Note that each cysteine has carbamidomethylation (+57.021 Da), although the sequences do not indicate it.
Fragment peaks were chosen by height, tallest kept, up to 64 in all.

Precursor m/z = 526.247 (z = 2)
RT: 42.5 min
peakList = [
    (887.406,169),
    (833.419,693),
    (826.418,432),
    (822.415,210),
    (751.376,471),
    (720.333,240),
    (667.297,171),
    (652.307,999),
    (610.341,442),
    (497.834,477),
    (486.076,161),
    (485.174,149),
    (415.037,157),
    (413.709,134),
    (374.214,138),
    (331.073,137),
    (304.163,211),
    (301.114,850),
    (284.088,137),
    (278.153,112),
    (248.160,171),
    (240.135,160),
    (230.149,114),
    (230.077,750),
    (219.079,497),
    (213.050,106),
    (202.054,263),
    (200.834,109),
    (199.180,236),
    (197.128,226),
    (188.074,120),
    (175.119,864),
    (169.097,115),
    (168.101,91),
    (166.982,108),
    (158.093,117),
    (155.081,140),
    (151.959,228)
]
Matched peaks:
ion	m/z
y1-NH3+	158.09
y1+	175.12
b2-NH3+	213.05
int(SM)	219.08
b2+	230.08
b3-NH3+	284.09
b3+	301.11
y6+	652.31
y7+	751.38
y8+	822.42
Top hit: NDAVSMTASR
Match probability: 0.90
Modifications: none | Chemical formula: C40H70N14O17S | Backbone bonds with an ion: 4 of 9 | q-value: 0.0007 | Source protein: ABC transporter permease subunit (HW564_00075, A0A850LC68) | Position in protein: 127-136 | Precursor neutral mass: 1050.479 Da | Residues whose order the peaks leave open: N1-D2, S5-S9

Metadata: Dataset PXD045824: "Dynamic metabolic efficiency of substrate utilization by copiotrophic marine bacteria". Species in the dataset: Alteromonas macleodii and Ruegeria pomeroyi DSS-3. Sample conditions: strain: DSS-3; material: cells; medium: acetate. Enzyme used for proteolysis: trypsin. MS instrument: Orbitrap Fusion.